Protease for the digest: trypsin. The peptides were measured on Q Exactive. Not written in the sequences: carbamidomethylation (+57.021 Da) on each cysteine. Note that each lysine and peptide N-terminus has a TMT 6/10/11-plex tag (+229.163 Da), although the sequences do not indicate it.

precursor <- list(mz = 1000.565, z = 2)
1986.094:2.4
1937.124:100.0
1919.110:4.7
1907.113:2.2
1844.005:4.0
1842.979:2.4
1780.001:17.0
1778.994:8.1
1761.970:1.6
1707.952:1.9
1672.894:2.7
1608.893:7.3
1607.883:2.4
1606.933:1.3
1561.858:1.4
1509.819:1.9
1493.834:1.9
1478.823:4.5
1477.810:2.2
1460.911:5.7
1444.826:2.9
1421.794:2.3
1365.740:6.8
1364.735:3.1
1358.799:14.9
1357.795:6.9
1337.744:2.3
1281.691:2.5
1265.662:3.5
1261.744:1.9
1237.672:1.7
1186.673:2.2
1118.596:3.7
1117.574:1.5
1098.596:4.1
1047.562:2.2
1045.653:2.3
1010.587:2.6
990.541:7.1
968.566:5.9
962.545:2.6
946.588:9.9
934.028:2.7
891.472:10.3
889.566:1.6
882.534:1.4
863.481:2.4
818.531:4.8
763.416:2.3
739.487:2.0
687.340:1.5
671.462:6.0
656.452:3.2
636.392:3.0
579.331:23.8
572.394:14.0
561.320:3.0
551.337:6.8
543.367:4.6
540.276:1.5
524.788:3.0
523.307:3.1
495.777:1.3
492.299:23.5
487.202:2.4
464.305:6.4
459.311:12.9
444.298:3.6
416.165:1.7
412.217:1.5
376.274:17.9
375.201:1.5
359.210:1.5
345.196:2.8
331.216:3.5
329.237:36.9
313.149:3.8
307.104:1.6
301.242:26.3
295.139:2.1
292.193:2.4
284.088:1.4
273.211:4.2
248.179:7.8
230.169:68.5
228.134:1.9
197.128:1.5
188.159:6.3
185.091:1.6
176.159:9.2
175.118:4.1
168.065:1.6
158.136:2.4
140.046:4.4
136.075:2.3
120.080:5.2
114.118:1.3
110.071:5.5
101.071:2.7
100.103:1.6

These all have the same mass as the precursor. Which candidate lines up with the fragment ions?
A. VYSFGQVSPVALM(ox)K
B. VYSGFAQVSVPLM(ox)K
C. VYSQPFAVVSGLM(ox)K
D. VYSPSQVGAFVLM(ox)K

Choice D, VYSPSQVGAFVLM(ox)K. How many b and y ions match? 9 for A, 9 for B, 9 for C and 17 for D.

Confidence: secure
Fragment annotation: 101.071 -> immonium Q, 120.080 -> immonium F, 136.075 -> immonium Y, 228.134 -> int VGA, 230.169 -> intact tag, 295.139 -> int PSQ-H2O, 301.242 -> a1, 313.149 -> int PSQ, 329.237 -> b1, 375.201 -> int VGAF, 376.274 -> y1, 412.217 -> int PSQV, 459.311 -> y2-CH4SO, 464.305 -> a2, 492.299 -> b2, 523.307 -> y2, 540.276 -> int PSQVGA, 551.337 -> a3, 561.320 -> b3-H2O, 572.394 -> y3-CH4SO, 579.331 -> b3, 636.392 -> y3, 671.462 -> y4-CH4SO, 763.416 -> b5, 818.531 -> y5-CH4SO, 863.481 -> a6, 882.534 -> y5, 889.566 -> y6-CH4SO, 891.472 -> b6, 946.588 -> y7-CH4SO, 962.545 -> a7, 968.566 -> prec-CH4SO^2, 990.541 -> b7, 1010.587 -> y7, 1045.653 -> y8-CH4SO, 1047.562 -> b8, 1118.596 -> b9, 1237.672 -> a10, 1265.662 -> b10, 1357.795 -> y11-CH4SO, 1364.735 -> b11, 1421.794 -> y11, 1444.826 -> y12-CH4SO, 1477.810 -> b12, 1607.883 -> y13-CH4SO